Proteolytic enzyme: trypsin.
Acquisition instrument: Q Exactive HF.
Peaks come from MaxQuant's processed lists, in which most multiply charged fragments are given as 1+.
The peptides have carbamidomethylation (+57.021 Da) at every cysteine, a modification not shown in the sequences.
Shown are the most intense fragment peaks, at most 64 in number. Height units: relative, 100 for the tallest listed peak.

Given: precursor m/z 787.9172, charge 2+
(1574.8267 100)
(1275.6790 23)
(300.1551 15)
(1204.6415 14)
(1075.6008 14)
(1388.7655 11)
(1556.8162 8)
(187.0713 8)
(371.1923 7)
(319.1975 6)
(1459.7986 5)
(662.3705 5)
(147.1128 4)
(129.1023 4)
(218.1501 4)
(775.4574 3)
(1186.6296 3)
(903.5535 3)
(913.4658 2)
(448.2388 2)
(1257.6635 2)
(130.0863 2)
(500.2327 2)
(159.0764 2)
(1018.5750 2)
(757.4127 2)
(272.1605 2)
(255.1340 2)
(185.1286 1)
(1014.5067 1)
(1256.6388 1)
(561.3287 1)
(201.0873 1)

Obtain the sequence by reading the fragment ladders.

The precursor appears at m/z 787.9172 with charge 2+; its neutral mass is 1573.820 Da.

Take water plus a proton (19.018) as the start and read the y series from the C-terminus:
y1 147.1128: +128.0950 = K
y2 218.1501: +71.0373 = A
y3 319.1975: +101.0474 = T
y4 448.2388: +129.0413 = E
y5 561.3287: +113.0899 = L/I
y6 662.3705: +101.0418 = T
y7 775.4574: +113.0869 = L/I
y8 903.5535: +128.0961 = K
y9 1018.5750: +115.0215 = D
y10 1075.6008: +57.0258 = G
y11 1204.6415: +129.0407 = E
y12 1275.6790: +71.0375 = A
y13 1388.7655: +113.0865 = L/I
y14 1459.7986: +71.0331 = A
Last y ion to whole peptide (MH+): 115.03 = D

The b ladder begins at 1.007 (a proton) and is read from the N-terminus:
b 187.0713: +186.0640 = a gap that fits W, or A + D, or E + G (order open)
b 300.1551: +113.0838 = L/I
b 371.1923: +71.0372 = A
b 500.2327: +129.0404 = E
b 913.4658: +413.2331 = a gap, not read here
b 1014.5067: +101.0409 = T
b 1256.6388: +242.1321 = a gap that fits E + L/I, or K + N (order open)
From the final b ion to the whole peptide (MH+ minus water): 300.18 = a gap, not read here

We match the spectrum to DALAEGDKITLETAK, calculated mass 1573.820 Da. These steps cannot tell L from I.

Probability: 99%
Ions assigned:
p: 1574.8267
y(12): 1275.6790
b(3): 300.1551
y(11): 1204.6415
y(10): 1075.6008
y(13): 1388.7655
b(2): 187.0713
b(4): 371.1923
y(3): 319.1975
y(14): 1459.7986
y(6): 662.3705
y(1): 147.1128
y(1)-H2O: 129.1023
y(2): 218.1501
y(7): 775.4574
y(11)-H2O: 1186.6296
y(8): 903.5535
b(9): 913.4658
y(4): 448.2388
y(12)-H2O: 1257.6635
y(1)-NH3: 130.0863
b(5): 500.2327
a(2): 159.0764
y(9): 1018.5750
a(3): 272.1605
internal AL: 185.1286
b(10): 1014.5067
b(12): 1256.6388
y(5): 561.3287
internal AE: 201.0873